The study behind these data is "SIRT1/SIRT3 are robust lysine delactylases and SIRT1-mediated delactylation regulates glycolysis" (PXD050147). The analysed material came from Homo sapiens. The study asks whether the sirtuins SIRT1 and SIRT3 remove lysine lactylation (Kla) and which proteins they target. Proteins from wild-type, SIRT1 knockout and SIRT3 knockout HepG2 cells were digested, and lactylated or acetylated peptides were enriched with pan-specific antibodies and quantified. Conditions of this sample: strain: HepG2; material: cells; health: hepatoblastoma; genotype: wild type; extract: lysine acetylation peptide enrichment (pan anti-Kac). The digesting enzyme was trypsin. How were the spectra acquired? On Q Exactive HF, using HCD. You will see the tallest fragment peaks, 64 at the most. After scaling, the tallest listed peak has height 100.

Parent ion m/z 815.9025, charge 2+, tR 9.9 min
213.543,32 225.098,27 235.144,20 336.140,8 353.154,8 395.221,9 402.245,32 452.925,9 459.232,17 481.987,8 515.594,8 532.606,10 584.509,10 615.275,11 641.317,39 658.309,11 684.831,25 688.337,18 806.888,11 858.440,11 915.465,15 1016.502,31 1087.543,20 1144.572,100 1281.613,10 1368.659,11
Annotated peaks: y3 +QVR = 402.245, y6 +GND = 688.337, y7 +K(+42.01) = 858.440, y8 +G = 915.465, y9 +T = 1016.502, y10 +A = 1087.543, y11 +G = 1144.572, y12 +H = 1281.613, y12++ = 641.317, y13 +S = 1368.659, y13++ = 684.831, b12++ = 615.275, a2 = 235.144, p-H2O++ = 806.888, internal SH = 225.098, internal SHGA = 353.154
Top hit: YVSHGATGK(+42.01)GNDQVR - 0.99
Molecular formula: C68H107N23O24
Calculated mass: 1629.7859 Da
Matched intensity: 76%
Bonds covered: 9 of 14
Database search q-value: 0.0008
Protein: Argininosuccinate synthase (ASS1, P00966)